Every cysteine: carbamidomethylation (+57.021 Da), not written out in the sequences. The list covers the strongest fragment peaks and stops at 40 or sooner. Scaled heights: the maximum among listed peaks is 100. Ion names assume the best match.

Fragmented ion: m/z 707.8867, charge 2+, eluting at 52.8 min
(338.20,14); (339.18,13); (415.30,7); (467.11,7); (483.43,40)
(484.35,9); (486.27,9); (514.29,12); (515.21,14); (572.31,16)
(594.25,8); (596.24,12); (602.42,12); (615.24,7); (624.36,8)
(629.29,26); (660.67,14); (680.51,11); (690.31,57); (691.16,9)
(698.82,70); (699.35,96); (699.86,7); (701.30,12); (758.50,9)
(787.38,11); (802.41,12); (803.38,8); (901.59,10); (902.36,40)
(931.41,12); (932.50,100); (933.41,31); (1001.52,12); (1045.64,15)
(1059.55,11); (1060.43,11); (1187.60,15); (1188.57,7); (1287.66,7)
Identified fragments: y9++ 467.11, b5 483.43, b5 iso1 484.35, y12++ 594.25, parent-H2O++ 699.35, y9 932.50, y9 iso1 933.41, y10 1045.64, y12 1187.60, y12 iso1 1188.57
Call: KVAALPSLAGCEAK (0.60)
Observed mass: 1413.759 Da

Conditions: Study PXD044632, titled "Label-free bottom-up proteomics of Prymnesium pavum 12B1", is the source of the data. The sample is from Prymnesium parvum. Experimental condition: strain: 12B1; material: lyophilized cell pellet; extract: tryptic peptides (urea/SDS lysate). Digestion was done with trypsin. The instrument in this experiment was Orbitrap Fusion; ions were fragmented by CID. Expect fragment mass errors of up to 0.5 m/z.